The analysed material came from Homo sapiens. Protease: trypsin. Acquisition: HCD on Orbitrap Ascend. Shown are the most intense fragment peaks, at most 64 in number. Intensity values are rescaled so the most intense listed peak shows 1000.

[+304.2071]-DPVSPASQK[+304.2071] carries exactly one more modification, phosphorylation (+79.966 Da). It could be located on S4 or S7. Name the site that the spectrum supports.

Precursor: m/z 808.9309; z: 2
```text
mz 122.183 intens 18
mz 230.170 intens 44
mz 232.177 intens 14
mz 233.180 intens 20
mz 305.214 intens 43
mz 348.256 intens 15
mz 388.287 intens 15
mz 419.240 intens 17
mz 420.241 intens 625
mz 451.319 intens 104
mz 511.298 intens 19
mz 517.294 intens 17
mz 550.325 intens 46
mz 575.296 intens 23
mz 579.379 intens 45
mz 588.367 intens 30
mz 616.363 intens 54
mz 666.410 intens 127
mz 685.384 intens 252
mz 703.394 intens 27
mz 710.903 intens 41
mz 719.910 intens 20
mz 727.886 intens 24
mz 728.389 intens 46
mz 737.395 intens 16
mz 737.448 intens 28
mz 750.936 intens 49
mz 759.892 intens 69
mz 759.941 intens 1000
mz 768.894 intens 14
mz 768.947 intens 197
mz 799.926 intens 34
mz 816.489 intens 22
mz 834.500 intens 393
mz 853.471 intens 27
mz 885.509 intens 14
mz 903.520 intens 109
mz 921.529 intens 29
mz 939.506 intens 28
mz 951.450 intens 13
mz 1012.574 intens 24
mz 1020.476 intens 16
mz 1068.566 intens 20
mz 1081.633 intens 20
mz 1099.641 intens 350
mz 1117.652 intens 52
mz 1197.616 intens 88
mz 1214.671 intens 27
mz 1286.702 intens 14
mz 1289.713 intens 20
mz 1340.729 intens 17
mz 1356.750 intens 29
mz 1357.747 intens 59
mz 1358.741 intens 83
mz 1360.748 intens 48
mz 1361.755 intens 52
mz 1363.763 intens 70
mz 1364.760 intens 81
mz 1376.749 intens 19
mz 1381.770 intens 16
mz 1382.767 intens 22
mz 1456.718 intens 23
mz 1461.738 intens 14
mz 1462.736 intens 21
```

A modification at S4 accounts for y3 at 666.410, y4 at 737.448 and y5 at 834.500, whereas one at S7 does not. Assigned site S4: [+304.2071]-DPVS[+79.9663]PASQK[+304.2071].

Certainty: very high
Assigned peaks: 451.319 (y1), 579.379 (y2), 666.410 (y3), 737.448 (y4), 834.500 (y5), 1197.616 (y8), 420.241 (b1), 517.294 (b2), 616.363 (b3), 951.450 (b6), 816.489 (y5-18), 903.520 (y6-98), 1099.641 (y8-98), 550.325 (y8-98^2), 685.384 (b4-98), 853.471 (b6-98), 1020.476 (b7-18), 1068.566 (b8-98), 588.367 (a3), 759.941 (parent-98^2), 799.926 (parent-18^2), 305.214 (cleaved tag)